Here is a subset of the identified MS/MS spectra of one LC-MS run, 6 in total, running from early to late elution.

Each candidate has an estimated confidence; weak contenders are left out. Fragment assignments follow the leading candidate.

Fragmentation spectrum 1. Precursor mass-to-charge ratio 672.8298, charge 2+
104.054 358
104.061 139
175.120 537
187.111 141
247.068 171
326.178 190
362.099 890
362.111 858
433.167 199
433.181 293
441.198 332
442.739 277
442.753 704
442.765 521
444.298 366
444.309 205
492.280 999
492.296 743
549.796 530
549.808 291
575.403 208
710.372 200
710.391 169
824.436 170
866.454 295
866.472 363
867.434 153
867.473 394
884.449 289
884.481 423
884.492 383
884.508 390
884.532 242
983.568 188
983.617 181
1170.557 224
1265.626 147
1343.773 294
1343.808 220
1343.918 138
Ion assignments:
175.120 y1 +R
444.309 y3 +IR
884.492 y7
442.753 y7(2+)
983.568 y8 +V
492.280 y8(2+)
549.796 y9(2+) +D
362.099 b3 +MDD
1170.557 b10
866.472 y7-18
867.473 y7-17
441.198 int. PVED
710.391 int. PVEDIR
104.054 imm(M)
Match: MDDVPVEDIRR [near certain]
Precursor error: -3.9 ppm | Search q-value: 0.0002

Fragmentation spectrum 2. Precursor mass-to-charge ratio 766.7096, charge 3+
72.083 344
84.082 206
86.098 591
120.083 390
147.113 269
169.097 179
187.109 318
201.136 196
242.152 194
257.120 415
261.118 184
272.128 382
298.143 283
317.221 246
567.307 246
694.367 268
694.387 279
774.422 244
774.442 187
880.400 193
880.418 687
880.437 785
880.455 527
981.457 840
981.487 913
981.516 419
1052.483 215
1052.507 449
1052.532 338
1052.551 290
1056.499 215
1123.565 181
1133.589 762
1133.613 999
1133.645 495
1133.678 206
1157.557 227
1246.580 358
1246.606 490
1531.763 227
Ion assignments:
147.113 y1 +K
694.387 y6
880.437 y8 +GE
981.487 y9 +T
1052.532 y10 +A
1123.565 y11 +A
1056.499 y20(2+)
187.109 b2 +VS
1246.606 b12
169.097 b2-18
298.143 b3-18
1157.557 b11-18
72.083 imm(V)
84.082 imm(K-17)
86.098 imm(L/I)
120.083 imm(F)
Match: VSELDKGQGFNAATGEYGDLVK [very likely]
Precursor error: -4.6 ppm | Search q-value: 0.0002

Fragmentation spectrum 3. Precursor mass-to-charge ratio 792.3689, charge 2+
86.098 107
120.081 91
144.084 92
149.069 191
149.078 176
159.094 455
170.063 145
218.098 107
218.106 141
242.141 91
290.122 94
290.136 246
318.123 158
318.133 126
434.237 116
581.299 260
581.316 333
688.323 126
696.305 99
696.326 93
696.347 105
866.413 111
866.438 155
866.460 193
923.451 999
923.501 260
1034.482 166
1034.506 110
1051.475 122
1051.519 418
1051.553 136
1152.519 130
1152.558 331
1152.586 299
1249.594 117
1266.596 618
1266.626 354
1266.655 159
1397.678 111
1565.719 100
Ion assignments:
434.237 y4
581.299 y5 +F
696.326 y6 +D
866.438 y8 +GL
923.451 y9 +G
1051.519 y10 +Q
1152.558 y11 +T
1266.596 y12 +N
318.123 b2 +WM
1034.482 y10-17
86.098 imm(L/I)
120.081 imm(F)
Match: WMNTQGGLDFTTGR [near certain]
Precursor error: +2.2 ppm | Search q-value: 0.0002

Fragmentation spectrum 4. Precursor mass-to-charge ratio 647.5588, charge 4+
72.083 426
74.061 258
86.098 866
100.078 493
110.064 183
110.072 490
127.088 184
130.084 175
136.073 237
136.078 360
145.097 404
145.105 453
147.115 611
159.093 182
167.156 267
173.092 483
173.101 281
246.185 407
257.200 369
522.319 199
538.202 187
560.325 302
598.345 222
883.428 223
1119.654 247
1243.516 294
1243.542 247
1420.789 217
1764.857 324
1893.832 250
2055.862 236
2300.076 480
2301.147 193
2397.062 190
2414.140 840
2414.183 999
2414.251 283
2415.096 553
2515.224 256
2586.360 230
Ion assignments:
147.115 y1 +K
74.061 y1(2+)
246.185 y2 +V
522.319 y4 +YL
1119.654 y9
560.325 y9(2+)
1764.857 y15
2415.096 y21
173.092 b2 +AT
130.084 y1-17
145.097 a2
72.083 imm(V)
86.098 imm(L/I)
110.072 imm(H)
136.078 imm(Y)
159.093 imm(W)
Match: ATNGDNHLGGDDWDQRVVDYLVK [very likely]
Precursor error: -1.5 ppm | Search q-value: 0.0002

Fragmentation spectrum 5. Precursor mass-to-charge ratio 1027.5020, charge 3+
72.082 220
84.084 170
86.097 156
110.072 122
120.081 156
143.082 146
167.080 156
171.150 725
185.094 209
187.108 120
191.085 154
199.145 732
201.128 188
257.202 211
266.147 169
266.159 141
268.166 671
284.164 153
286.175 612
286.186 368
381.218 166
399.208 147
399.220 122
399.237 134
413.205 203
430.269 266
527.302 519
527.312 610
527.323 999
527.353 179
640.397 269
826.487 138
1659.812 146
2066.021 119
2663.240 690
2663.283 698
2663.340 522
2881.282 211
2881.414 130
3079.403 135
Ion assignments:
430.269 y4
527.323 y5 +P
640.397 y6 +L
2066.021 y18
199.145 b2 +VV
286.175 b3 +S
268.166 b3-18
399.208 b4-18
171.150 a2
185.094 int. PS
187.108 int. VS
284.164 int. PSV
381.218 int. PPSV
413.205 int. PSVE
72.082 imm(V)
86.097 imm(L/I)
120.081 imm(F)
Match: VVSMPSVEWFEEQDQGYKDSVLPPSVK [very likely]
Precursor error: -0.2 ppm | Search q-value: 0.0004

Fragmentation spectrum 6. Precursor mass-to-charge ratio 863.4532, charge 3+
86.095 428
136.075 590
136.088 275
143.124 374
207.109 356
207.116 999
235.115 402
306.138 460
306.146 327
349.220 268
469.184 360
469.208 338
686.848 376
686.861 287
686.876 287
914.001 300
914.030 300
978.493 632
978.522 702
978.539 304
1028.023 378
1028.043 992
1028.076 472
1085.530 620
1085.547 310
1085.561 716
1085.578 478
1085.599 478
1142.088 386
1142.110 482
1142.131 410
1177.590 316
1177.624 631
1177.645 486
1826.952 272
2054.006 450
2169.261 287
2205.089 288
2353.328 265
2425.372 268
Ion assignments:
686.861 y11(2+)
1826.952 y15
914.001 y15(2+)
978.522 y16(2+) +E
1028.043 y17(2+) +V
1085.561 y18(2+) +D
1142.110 y19(2+) +L
1177.624 y20(2+) +A
306.146 b3 +YAA
1085.530 y9-18
207.116 a2
86.095 imm(L/I)
136.075 imm(Y)
Match: YAALDVELLIDLRDALEEELER [very likely]
Precursor error: -0.1 ppm | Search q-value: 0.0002

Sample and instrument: Species sampled: Streptomyces globisporus. Streptomyces isolates from the rhizosphere of wild medicinal plants are screened for novel bioactive compounds, with shotgun proteomics used to support discovery and characterization. Isolates were grown in ISP-4 broth for three days and their intracellular proteins were profiled. Sample details: material: mycelium; setting: rhizosphere isolate of wild medicinal plants; medium: ISP-4 broth; time: 3 days growth; extract: intracellular proteins, tryptic digest. Digestion protease: trypsin. Acquisition was done on TripleTOF 5600.